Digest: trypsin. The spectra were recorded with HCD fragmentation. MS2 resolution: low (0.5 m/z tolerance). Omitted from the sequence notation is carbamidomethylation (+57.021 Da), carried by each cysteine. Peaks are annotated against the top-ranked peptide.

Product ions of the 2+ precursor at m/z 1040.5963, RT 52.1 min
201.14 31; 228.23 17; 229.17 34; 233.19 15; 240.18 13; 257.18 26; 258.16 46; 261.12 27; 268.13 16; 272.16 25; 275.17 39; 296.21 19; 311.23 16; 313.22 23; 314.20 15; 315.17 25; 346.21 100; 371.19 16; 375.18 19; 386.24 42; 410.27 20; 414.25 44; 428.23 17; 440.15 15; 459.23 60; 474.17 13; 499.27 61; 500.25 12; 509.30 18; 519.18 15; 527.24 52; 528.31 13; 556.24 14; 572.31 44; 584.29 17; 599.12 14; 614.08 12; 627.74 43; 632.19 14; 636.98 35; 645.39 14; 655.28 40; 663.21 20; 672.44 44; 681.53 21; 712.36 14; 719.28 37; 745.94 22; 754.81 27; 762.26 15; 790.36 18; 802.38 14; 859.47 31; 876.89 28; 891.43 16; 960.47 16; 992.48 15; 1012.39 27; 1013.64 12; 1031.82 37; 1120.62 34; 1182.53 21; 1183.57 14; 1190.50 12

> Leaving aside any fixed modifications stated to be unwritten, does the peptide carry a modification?
Negative.

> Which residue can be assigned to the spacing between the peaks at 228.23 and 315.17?
A gap of 86.94 fits serine (S), residue mass 87.03.

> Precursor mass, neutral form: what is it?
2079.178 Da; that is (m/z − 1.00728) times 2.

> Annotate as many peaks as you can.
y_3: 346.21
a_5: 499.27
y_4: 459.23
b_5: 527.24
b_4: 414.25
y_5: 572.31
a_4: 386.24
b_7: 655.28
y_2: 275.17
parent-H2O 2+: 1031.82
y_6: 719.28
y_11: 1120.62
b_9: 859.47
y_2-H2O: 257.18
b_3: 315.17
b_15 2+: 681.53
y_7: 790.36
b_5-H2O: 509.30
b_2: 228.23
b_6: 584.29
b_10: 960.47
y_8: 891.43
y_9: 992.48
b_8: 712.36
b_5 M+1: 528.31

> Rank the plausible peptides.
KVSVIGAGFTGATTAFLIAQK
Match confidence: high

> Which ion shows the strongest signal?
The m/z 346.21 peak is y_3, meaning the last 3 residues (AQK), charge 1+.